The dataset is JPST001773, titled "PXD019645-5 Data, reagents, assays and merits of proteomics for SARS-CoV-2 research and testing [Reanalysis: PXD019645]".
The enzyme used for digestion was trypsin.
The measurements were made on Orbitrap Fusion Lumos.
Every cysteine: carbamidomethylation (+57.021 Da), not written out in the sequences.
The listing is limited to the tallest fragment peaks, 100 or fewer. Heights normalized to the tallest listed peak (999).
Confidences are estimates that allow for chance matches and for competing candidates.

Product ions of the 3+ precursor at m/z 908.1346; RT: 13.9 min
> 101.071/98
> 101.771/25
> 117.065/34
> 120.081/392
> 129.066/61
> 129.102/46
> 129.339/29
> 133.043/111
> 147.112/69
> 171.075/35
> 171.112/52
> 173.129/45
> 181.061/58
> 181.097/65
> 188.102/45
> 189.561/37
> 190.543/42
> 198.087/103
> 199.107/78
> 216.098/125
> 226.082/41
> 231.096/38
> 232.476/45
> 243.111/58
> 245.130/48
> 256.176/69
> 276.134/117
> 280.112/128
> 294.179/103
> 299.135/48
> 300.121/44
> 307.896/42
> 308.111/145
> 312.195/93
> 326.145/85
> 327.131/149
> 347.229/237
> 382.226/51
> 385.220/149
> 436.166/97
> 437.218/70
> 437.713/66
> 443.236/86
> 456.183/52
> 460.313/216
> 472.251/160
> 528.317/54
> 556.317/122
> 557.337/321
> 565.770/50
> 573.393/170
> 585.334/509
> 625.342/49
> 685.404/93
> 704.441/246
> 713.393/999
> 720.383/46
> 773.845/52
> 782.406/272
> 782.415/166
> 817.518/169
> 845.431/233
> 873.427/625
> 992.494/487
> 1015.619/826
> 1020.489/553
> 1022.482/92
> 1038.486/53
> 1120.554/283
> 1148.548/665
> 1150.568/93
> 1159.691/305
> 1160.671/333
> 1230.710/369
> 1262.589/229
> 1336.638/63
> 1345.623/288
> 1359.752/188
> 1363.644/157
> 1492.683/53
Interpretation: RVESIQCFQNTEAGSPTIMLLSLK
How sure: confident
Lower-ranked matches: nothing close
Error: -0.4 ppm | Bonds covered: 18 of 23 | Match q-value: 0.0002 | Neutral mass: 2721.382 Da | Stretches of unproven order: R1-V2, A13-S15, P16-T17, S22-L23
Assigned peaks:
- 147.112: y1
- 347.229: y3
- 460.313: y4
- 573.393: y5
- 704.441: y6
- 817.518: y7
- 1015.619: y9
- 1230.710: y12
- 1359.752: y13
- 256.176: b2
- 385.220: b3
- 472.251: b4
- 585.334: b5
- 713.393: b6
- 873.427: b7
- 437.218: b7++
- 1020.489: b8
- 1148.548: b9
- 1262.589: b10
- 1363.644: b11
- 1492.683: b12
- 129.102: y1-H2O
- 120.081: b2-NH3++
- 565.770: b9-H2O++
- 1345.623: b11-H2O
- 773.845: b13-NH3++
- 557.337: a5
- 845.431: a7
- 992.494: a8
- 1120.554: a9
- 129.066: int. AG
- 171.112: int. PT-CO
- 181.097: int. PT-H2O
- 188.102: int. NT-CO
- 198.087: int. NT-H2O
- 199.107: int. PT
- 216.098: int. NT
- 231.096: int. TE
- 243.111: int. QN
- 245.130: int. IM
- 276.134: int. FQ
- 436.166: int. QCF
- 556.317: int. PTIML
- 101.071: Imm-Q
- 133.043: Imm-C(cam)